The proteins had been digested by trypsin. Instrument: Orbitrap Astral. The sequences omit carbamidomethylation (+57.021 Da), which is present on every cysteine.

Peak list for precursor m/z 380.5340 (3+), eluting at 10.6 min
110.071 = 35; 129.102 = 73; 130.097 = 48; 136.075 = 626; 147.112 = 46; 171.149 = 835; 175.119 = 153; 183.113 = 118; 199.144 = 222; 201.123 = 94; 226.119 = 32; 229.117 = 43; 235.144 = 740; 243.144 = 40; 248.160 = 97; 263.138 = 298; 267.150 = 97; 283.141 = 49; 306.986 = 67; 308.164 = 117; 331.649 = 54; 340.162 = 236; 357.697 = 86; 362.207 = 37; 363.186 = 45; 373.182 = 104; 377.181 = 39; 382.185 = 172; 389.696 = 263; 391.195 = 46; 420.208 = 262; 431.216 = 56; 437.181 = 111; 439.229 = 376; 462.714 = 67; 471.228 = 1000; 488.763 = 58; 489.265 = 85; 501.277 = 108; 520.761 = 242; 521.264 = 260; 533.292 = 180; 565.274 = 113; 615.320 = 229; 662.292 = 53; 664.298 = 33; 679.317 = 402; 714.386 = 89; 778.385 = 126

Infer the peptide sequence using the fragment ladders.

The precursor has m/z 380.5340 and charge 3+, which gives a neutral mass of 1138.580 Da.

y fragments, read from the C-terminus, starting with one water and one proton (19.018):
y1 175.119: +156.101 = R
y3 437.181: +262.062 = a gap, perhaps D + M(+15.99), or M + M
y4 565.274: +128.093 = K
y5 679.317: +114.043 = N
y6 778.385: +99.068 = V
MH+ exceeds the last y ion by 361.20, corresponding to a stretch that the mass alone does not identify

b ions in order from the N-terminus, measured from a proton (1.007):
b2 199.144: +198.137 = maybe V + V
b3 362.207: +163.063 = Y

These singly charged ions give only part of the sequence: {198.137}YVNK{262.062}R.

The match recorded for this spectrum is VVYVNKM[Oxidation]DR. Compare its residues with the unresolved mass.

VV accounts for the 198.137 gap (calc. 198.137).
M[Oxidation]D accounts for the 262.062 gap (calc. 262.062).
Total: 1138.580 Da calculated, 1138.580 Da from the precursor.

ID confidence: 99%
Explained peaks:
471.228  y7 2+
171.149  a2
235.144  VY-CO internal
136.075  immonium Y
679.317  y5
439.229  y7-CH4SO 2+
263.138  VY internal
389.696  y6 2+
521.264  y8 2+ isotope
520.761  y8 2+
340.162  y5 2+
615.320  y5-CH4SO
199.144  b2
175.119  y1
778.385  y6
308.164  y5-CH4SO 2+
565.274  y4
437.181  y3
501.277  y4-CH4SO
373.182  y3-CH4SO
714.386  y6-CH4SO
357.697  y6-CH4SO 2+
462.714  y7-NH3 2+
488.763  y8-CH4SO 2+
331.649  y5-NH3 2+
662.292  y5-NH3
283.141  y4 2+
243.144  NK internal
377.181  YVN internal
362.207  b3